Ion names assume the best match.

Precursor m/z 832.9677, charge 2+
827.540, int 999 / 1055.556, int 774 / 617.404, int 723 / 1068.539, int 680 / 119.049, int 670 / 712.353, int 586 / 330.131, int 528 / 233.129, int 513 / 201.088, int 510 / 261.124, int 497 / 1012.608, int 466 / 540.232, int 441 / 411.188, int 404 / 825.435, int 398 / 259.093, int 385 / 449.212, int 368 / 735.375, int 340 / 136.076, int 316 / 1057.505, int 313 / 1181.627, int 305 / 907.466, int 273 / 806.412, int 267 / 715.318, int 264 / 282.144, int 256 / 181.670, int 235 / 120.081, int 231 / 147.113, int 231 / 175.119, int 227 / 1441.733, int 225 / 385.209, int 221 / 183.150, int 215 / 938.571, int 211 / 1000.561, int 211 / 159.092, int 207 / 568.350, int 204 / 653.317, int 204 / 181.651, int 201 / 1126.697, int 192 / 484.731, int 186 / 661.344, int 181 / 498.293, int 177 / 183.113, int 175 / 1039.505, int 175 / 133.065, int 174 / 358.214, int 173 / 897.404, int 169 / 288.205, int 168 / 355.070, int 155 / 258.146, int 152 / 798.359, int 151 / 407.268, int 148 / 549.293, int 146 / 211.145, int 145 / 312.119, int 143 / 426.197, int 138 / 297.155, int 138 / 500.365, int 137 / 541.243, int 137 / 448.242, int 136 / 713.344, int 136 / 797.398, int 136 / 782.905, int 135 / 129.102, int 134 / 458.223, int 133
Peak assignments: 147.113 y1 +K; 407.268 y3 +FI; 617.404 y5 +PL; 827.540 y7 +PL; 1012.608 y9 +GQ; 282.144 b3 +[Gln->pyro-Glu]-QVA; 411.188 b4 +E; 540.232 b5 +E; 653.317 b6 +L; 129.102 y1-H2O; 938.571 y8-NH3; 183.113 a2; 312.119 internal AEE-H2O; 330.131 internal AEE; 358.214 internal PLF; 568.350 internal PLPLF; 120.081 Imm-F
Best candidate: [Gln->pyro-Glu]-QVAEELGQPLPLFIK, confident, 99%
Mods: cyclisation to pyroglutamate on the N-terminus | Formula: C79H125N17O22 | Monoisotopic mass: 1663.9185 Da | Precursor error: +1.4 ppm | Share of listed intensity explained: 31% | Bonds covered: 8 of 14 | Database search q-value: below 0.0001 | Taxon: Mycobacterium tuberculosis | Order not shown by the fragments: Q1-A3, G7-Q8, P9-L10, P11-L12, F13-I14
Further peaks fit a co-eluting peptide: GPAAESMAVTAAPYIGWLYTTAEK (3+, m/z 833.41): 297.155 b4; 426.197 b5; 448.242 y4; 549.293 y5; 712.353 y6; 825.435 y7; 1057.505 b12; 1068.539 y9; 1181.627 y10; 1441.733 y12

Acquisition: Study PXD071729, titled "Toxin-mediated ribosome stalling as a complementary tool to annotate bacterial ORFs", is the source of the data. The sample material stems from Mycobacterium tuberculosis H37Rv. The digest was prepared with trypsin. The instrument in this experiment was Orbitrap Eclipse.